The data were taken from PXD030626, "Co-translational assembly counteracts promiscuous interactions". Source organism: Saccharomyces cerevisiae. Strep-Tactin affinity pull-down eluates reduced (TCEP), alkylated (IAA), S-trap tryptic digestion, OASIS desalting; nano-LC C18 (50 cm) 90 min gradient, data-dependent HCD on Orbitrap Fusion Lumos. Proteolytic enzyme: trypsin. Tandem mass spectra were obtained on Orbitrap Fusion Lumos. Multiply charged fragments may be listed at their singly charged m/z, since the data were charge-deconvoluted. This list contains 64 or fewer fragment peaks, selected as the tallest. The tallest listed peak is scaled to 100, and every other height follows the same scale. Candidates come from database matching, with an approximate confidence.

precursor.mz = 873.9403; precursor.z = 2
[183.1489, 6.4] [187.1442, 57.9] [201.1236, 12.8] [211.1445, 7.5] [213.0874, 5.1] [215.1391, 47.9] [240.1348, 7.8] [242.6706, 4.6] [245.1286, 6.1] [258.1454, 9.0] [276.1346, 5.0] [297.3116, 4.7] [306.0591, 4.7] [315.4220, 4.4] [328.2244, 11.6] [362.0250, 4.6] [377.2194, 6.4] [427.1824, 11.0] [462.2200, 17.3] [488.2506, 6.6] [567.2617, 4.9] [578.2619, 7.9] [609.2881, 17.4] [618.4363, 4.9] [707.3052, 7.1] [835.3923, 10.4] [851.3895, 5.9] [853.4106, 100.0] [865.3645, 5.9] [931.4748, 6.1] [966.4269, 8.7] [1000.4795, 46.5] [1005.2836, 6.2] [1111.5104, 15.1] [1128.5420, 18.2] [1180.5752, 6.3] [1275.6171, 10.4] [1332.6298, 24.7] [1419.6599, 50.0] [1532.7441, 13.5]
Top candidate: TLLSGFQFPFFGEEK
Est. probability: 0.99
Modified residues: none
Elemental formula: C85H119N17O23
Explained intensity: 80%
Backbone bonds with an ion: 9 of 14
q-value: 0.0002
Protein match: Large ribosomal subunit protein uL5m (MRPL7, P36519)
Protein positions: 278-292
Species: Saccharomyces cerevisiae
Neutral mass: 1745.866 Da
Order taken from the database: T1-L2, P9-F10, G12-K15
Identified fragments:
mz,ion
187.1442,a2
201.1236,int. LS
215.1391,b2
245.1286,int. FP
258.1454,y2-H2O
276.1346,int. FQ
328.2244,b3
462.2200,y4
578.2619,int. PFFGE
609.2881,y5
707.3052,int. PFFGEE
835.3923,y7-H2O
853.4106,y7
1000.4795,y8
1111.5104,y9-NH3
1128.5420,y9
1275.6171,y10
1332.6298,y11
1419.6599,y12
1532.7441,y13